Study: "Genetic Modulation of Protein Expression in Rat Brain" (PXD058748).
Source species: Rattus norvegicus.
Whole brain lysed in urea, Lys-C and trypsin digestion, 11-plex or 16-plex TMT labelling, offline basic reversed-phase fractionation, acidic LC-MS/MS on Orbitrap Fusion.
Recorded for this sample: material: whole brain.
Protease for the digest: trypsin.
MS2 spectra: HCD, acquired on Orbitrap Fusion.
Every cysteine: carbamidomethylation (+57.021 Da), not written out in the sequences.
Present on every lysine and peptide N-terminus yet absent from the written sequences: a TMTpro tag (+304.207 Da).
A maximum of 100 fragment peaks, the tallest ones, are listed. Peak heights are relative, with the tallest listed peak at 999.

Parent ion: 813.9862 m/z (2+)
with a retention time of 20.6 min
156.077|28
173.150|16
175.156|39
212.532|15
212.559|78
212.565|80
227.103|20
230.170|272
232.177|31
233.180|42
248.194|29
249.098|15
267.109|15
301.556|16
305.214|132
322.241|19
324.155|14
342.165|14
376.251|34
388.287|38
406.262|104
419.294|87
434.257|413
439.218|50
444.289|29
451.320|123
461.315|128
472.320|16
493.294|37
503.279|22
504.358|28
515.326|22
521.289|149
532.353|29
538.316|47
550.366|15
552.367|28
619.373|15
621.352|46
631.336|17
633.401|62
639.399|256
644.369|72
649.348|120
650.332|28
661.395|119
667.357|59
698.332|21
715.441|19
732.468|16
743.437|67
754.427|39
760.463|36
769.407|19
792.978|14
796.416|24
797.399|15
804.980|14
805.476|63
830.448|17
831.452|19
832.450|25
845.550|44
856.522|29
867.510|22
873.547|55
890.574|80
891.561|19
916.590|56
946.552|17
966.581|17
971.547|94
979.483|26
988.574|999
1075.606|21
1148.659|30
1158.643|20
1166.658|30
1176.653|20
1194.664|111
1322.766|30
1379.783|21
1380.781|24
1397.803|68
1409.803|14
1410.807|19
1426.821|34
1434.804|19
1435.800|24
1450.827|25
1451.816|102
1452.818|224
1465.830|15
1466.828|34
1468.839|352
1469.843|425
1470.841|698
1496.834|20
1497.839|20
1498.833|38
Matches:
- RAEVLDSTK (prob. 0.99)
Monoisotopic mass: 1625.9598 Da | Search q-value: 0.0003 | Source protein: Cytochrome b-c1 complex subunit Rieske, mitochondrial (Uqcrfs1, P20788) | Position in protein: 93-101 | Protein's organism: Rattus norvegicus
Peak assignments:
988.574  b6
434.257  y5^2+
639.399  y3
305.214  whole tag
461.315  b1
451.320  y1
661.395  b3
971.547  b6-NH3
644.369  b3-NH3
743.437  b4-NH3
805.476  precursor-NH3^2+
633.401  a3
873.547  b5
845.550  a5
754.427  y4
760.463  b4
1148.659  a8
1166.658  y8
856.522  b5-NH3
532.353  b2
504.358  a2
552.367  y2
867.510  y5
515.326  b2-NH3
1075.606  b7
1176.653  b8
1158.643  b8-H2O
966.581  y6
732.468  a4
804.980  precursor-H2O^2+